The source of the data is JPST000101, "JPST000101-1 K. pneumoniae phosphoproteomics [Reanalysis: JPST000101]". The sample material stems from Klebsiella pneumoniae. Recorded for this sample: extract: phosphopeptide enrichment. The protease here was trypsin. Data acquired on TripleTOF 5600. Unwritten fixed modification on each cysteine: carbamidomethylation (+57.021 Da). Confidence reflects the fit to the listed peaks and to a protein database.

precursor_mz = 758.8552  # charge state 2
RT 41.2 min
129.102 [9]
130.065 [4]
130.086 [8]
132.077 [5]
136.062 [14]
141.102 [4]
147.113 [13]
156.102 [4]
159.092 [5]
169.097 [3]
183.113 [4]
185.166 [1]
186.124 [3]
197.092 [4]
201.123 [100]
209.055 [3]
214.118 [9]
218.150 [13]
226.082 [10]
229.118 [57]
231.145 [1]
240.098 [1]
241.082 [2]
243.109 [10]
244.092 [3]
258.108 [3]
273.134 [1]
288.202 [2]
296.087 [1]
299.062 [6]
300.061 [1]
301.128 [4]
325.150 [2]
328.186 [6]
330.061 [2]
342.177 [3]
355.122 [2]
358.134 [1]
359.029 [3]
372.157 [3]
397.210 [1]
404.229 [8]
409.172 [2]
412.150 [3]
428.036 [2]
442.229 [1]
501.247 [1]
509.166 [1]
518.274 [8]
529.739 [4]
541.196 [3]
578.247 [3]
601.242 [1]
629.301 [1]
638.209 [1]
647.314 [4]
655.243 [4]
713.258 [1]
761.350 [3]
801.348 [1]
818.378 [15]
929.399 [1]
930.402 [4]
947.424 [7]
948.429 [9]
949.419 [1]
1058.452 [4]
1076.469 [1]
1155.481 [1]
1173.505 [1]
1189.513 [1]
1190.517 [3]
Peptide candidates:
#1 DLVNQEGNENWAK [confident]
Chemical formula: C64H97N19O24
Theoretical neutral mass: 1515.6954 Da
Explained intensity: 73%
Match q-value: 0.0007
Observed mass: 1515.696 Da
Residues the ladder does not order: D1-L2
Peak identities: [(129.102, "y(1)-H2O+"), (130.086, "y(1)-NH3+"), (147.113, "y(1)+"), (159.092, "imm W"), (186.124, "internal VN-CO"), (201.123, "a(2)+"), (214.118, "internal VN"), (218.150, "y(2)+"), (226.082, "internal NE-H2O"), (229.118, "b(2)+"), (240.098, "internal QE-H2O"), (243.109, "internal NQ"), (244.092, "internal NE"), (258.108, "internal QE"), (273.134, "internal NW-CO"), (301.128, "internal NW"), (328.186, "b(3)+"), (342.177, "internal VNQ"), (358.134, "internal NEN"), (404.229, "y(3)+"), (442.229, "b(4)+"), (501.247, "y(4)-NH3+"), (518.274, "y(4)+"), (629.301, "y(5)-H2O+"), (647.314, "y(5)+"), (761.350, "y(6)+"), (801.348, "y(7)-NH3+"), (818.378, "y(7)+"), (930.402, "y(8)-NH3+"), (947.424, "y(8)+"), (1058.452, "y(9)-NH3+"), (1189.513, "y(10)+")]